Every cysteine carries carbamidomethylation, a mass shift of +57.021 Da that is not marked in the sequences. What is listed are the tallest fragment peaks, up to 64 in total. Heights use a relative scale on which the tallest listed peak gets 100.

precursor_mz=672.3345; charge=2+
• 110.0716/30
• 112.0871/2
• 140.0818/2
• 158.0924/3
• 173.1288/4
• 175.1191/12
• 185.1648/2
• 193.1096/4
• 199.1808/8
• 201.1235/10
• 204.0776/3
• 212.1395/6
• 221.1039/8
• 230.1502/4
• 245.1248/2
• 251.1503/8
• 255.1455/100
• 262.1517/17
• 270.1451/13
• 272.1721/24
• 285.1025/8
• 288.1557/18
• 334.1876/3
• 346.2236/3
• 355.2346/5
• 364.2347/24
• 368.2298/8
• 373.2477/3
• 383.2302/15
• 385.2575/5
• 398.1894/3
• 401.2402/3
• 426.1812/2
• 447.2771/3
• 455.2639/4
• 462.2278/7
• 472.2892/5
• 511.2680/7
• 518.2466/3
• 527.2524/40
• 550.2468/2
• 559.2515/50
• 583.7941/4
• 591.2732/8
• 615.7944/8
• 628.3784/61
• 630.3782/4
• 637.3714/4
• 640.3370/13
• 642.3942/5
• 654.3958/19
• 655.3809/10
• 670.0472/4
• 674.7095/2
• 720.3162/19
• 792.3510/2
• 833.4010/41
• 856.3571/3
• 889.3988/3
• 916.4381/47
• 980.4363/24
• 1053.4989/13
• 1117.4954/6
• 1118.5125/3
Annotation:
175.1191,y1
262.1517,y2
462.2278,y4
591.2732,y5
720.3162,y6
833.4010,y7
980.4363,y8
1117.4954,y9
559.2515,y9++
615.7944,y10++
364.2347,b3
511.2680,b4
158.0924,y1-NH3
245.1248,y2-NH3
916.4381,y8-CH4SO
1053.4989,y9-CH4SO
527.2524,y9-CH4SO++
550.2468,y9-H2O++
583.7941,y10-CH4SO++
346.2236,b3-H2O
199.1808,a2
640.3370,p-CH4SO++
398.1894,int LHM[Oxidation]
110.0716,imm. H
112.0871,imm. R-NH3
Candidate peptides:
#1 ILHM[Oxidation]IEEAESR - confident
Monoisotopic mass: 1342.6551 Da
Intensity explained: 50%
Source protein: P-type Zn(2+) transporter (VC_1033, Q9KT72)
Precursor neutral mass: 1342.654 Da
Residues the ladder does not order: A8-E9

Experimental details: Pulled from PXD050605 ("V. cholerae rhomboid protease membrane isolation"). Sample from Vibrio cholerae O1 biovar El Tor str. N16961. Sample details: strain: N16961; material: membrane fraction; fraction: gel band 10. For digestion, trypsin was used. The mass spectrometer was Orbitrap Fusion Lumos.